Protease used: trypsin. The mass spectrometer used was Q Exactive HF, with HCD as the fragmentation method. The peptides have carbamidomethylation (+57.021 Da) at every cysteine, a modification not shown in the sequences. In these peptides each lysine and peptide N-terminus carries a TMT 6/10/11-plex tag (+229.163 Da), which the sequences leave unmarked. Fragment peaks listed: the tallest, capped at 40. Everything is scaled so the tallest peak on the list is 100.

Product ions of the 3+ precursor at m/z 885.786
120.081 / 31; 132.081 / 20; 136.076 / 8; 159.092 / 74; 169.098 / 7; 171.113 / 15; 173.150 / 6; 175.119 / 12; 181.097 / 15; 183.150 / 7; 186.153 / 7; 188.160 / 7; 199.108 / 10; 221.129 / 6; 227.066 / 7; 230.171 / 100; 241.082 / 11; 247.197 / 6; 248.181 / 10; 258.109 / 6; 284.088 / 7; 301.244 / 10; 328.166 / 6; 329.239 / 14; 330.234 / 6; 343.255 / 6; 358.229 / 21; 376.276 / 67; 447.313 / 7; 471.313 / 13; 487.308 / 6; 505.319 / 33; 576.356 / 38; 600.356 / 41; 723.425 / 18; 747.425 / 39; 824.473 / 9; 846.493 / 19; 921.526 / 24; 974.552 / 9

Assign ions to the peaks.
120.081 F immonium, 159.092 W immonium, 171.113 int(PT-CO), 181.097 int(PT-H2O), 199.108 int(PT), 230.171 intact tag, 258.109 int(QE), 330.234 a1, 358.229 b1, 376.276 y1, 471.313 b2, 487.308 y2-H2O, 505.319 y2, 576.356 y3, 600.356 b3, 723.425 y4, 747.425 b4, 824.473 y5, 846.493 b5, 921.526 y6, 974.552 b6

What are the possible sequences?
QIEFVQEDGASDWPTFAEK (confident)

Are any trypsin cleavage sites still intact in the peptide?
No, none.

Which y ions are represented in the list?
y1, y2, y3, y4, y5 and y6.

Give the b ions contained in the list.
b1, b2, b3, b4, b5 and b6.

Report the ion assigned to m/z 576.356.
For m/z 576.356, the assignment is y3: the last 3 residues (AEK), charge 1+.